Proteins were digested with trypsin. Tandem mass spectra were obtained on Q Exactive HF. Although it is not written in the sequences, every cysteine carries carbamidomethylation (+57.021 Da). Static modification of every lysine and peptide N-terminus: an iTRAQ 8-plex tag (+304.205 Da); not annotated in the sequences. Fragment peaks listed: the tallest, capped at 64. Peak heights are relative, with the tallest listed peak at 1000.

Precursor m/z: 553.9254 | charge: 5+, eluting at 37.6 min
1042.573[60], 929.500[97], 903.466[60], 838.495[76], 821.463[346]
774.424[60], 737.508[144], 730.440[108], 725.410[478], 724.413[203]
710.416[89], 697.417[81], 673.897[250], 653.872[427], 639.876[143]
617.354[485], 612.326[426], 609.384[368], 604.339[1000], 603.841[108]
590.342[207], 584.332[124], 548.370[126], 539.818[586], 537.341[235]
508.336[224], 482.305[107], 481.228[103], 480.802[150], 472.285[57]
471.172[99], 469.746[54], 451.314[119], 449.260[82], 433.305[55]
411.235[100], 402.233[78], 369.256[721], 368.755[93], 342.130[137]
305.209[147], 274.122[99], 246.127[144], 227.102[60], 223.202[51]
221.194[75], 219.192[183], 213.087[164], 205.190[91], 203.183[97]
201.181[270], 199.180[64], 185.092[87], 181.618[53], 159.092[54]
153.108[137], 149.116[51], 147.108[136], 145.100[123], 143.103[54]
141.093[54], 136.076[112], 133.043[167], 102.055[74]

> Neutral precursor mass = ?
2764.591 Da, obtained as 5 × (m/z − 1.00728).

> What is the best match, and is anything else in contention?
KPEDEVLICIQQRPK
Estimated confidence: confident, 99%
Not ruled out: none

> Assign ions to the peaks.
102.055	immonium E
133.043	immonium C(cam)
227.102	internal PE
246.127	internal IC-CO
274.122	internal IC
305.209	intact tag
342.130	internal PED
369.256	b1++
433.305	y1-H2O
451.314	y1
471.172	internal PEDE
472.285	y5-NH3++
480.802	y5++
482.305	b3++
537.341	y6++
539.818	b4++
548.370	y2
604.339	b5++
617.354	y7++
653.872	b6++
673.897	y8++
710.416	b7++
730.440	y9++
737.508	b1

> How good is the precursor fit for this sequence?
Using the theoretical m/z of 553.9280, one obtains an error of -4.7 ppm.

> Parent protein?
Calpain-5 (A0A8C2P372), residues 396 to 410 (shared; other genes: 1).